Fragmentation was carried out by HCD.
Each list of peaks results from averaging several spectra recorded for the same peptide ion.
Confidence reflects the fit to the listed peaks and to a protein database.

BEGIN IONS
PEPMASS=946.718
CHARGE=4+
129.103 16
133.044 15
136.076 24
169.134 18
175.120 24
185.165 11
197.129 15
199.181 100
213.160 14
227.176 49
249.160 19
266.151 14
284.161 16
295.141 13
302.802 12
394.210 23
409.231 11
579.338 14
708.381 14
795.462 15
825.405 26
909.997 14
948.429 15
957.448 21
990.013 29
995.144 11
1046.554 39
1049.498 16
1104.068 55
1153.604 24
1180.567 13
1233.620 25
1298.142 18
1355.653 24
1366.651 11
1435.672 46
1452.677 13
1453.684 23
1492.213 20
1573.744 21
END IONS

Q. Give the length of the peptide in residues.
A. Its length is 32 residues.

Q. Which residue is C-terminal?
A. Arginine [R].

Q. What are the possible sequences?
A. LIAGPSVYIC(+57.02)DEC(+57.02)VDLC(+57.02)NDIIREEIKEVAPHR (99%)

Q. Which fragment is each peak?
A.
- 133.044: imm(C(cam))
- 136.076: imm(Y)
- 175.120: y1
- 199.181: a2
- 227.176: b2
- 266.151: PSV-H2O internal
- 284.161: PSV internal
- 409.231: y3
- 579.338: y5
- 708.381: y6
- 795.462: y13(2+)
- 909.997: y15(2+)
- 957.448: y23(3+)
- 990.013: y16(2+)
- 995.144: y24(3+)
- 1046.554: y17(2+)
- 1049.498: y25(3+)
- 1104.068: y18(2+)
- 1153.604: y19(2+)
- 1233.620: y20(2+)
- 1298.142: y21(2+)
- 1355.653: y22(2+)
- 1435.672: y23(2+)
- 1492.213: y24(2+)
- 1573.744: y25(2+)

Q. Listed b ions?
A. b2.

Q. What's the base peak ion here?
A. At m/z 199.181 the ion is a2, which denotes the first 2 residues (LI), charge 1+, minus CO.